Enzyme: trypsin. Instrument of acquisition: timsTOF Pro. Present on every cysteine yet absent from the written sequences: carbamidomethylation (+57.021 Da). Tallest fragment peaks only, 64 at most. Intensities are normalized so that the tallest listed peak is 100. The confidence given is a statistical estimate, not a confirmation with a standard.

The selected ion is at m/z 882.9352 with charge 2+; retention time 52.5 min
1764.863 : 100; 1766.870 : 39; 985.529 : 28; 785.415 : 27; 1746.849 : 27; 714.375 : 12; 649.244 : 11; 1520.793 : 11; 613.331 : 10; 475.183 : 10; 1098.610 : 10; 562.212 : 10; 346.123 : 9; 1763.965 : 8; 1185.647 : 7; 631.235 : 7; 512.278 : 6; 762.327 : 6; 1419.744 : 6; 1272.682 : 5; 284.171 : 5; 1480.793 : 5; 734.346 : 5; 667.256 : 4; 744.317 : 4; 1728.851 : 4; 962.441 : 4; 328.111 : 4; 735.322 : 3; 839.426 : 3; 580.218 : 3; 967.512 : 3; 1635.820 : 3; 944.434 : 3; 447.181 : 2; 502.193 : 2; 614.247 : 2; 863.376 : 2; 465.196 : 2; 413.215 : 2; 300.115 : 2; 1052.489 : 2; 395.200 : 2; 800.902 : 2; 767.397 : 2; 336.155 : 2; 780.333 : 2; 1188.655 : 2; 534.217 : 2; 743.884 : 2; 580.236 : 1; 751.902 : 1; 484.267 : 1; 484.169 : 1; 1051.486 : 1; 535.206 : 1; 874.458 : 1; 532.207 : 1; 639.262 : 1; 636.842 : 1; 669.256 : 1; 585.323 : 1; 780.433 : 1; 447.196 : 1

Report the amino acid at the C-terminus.
Lysine, i.e. K.

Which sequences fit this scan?
EDTFSSLTVATTVEHK (secure)

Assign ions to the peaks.
284.17	y2
413.22	y3
512.28	y4
613.33	y5
714.38	y6
785.42	y7
985.53	y9
1098.61	y10
1185.65	y11
1272.68	y12
636.84	y12++
1419.74	y13
1520.79	y14
1635.82	y15
346.12	b3
580.22	b5
667.26	b6
780.33	b7
1051.49	b10
395.20	y3-H2O
767.40	y7-H2O
967.51	y9-H2O
484.27	y9-H2O++
751.90	y14-H2O++
328.11	b3-H2O
475.18	b4-H2O
562.21	b5-H2O
649.24	b6-H2O
762.33	b7-H2O
863.38	b8-H2O
962.44	b9-H2O
639.26	a6
1764.86	prec
336.16	internal-TFS
1052.49	b10 13C

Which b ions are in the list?
b3, b5, b6, b7 and b10.

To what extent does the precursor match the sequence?
Theoretical m/z = 882.9362, thus error = -1.1 ppm.

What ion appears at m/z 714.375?
The peak at m/z 714.375 is assigned to y6, which represents the last 6 residues (TTVEHK), charge 1+.

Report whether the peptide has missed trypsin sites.
Zero.